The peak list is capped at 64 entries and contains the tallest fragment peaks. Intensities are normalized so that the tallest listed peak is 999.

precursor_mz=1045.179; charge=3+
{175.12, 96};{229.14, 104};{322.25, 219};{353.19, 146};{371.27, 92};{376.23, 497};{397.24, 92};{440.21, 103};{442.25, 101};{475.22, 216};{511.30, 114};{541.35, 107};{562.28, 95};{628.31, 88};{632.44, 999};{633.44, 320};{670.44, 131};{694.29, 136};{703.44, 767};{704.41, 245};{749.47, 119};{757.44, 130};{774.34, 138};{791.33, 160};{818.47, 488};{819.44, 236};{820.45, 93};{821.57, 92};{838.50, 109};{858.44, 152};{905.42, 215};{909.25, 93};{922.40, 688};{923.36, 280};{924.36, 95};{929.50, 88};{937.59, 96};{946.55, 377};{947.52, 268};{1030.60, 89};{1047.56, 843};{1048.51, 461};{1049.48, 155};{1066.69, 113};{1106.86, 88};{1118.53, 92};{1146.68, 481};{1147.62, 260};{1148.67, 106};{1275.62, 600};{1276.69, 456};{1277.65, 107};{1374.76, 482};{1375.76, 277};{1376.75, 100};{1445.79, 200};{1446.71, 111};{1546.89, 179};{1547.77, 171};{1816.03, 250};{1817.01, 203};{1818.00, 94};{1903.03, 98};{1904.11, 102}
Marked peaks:
175.12  y1
322.25  y2
632.44  y5
703.44  y6
818.47  y7
946.55  y8
1047.56  y9
1146.68  y10
1275.62  y11
1374.76  y12
1445.79  y13
1546.89  y14
1816.03  y17
1903.03  y18
1106.86  y21²⁺
229.14  b2
376.23  b3
475.22  b4
562.28  b5
791.33  b7
922.40  b8
1118.53  b10
929.50  y8-NH3
1030.60  y9-NH3
905.42  b8-NH3
774.34  b7-NH3 or y14²⁺
633.44  y5 iso1
704.41  y6 iso1
819.44  y7 iso1
923.36  b8 iso1
947.52  y8 iso1
1048.51  y9 iso1
1147.62  y10 iso1
1276.69  y11 iso1
1375.76  y12 iso1
1446.71  y13 iso1
1547.77  y14 iso1
1817.01  y17 iso1
1904.11  y18 iso1
Putative IDs: {"DIM[Oxidation]VSDNMPVLSPTATAVEVTQDAPNVFR": "very strong"}
Modifications: oxidation on M3
Formula: C134H217N35O47S2
Calculated mass: 3132.5108 Da
Cleavages seen: 21 of 28
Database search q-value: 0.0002

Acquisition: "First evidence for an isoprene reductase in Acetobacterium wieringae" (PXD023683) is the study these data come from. Sample details: organism: enrichment culture (Acetobacterium wieringae and Comamonas sp.); material: cells; medium: H2/bicarbonate minimal medium; treatment: no isoprene; time: 10 days. Protease: trypsin. The measurements used Orbitrap Fusion Lumos as the mass spectrometer and HCD for fragmentation. Low-resolution MS/MS; allow 0.5 m/z on fragment masses.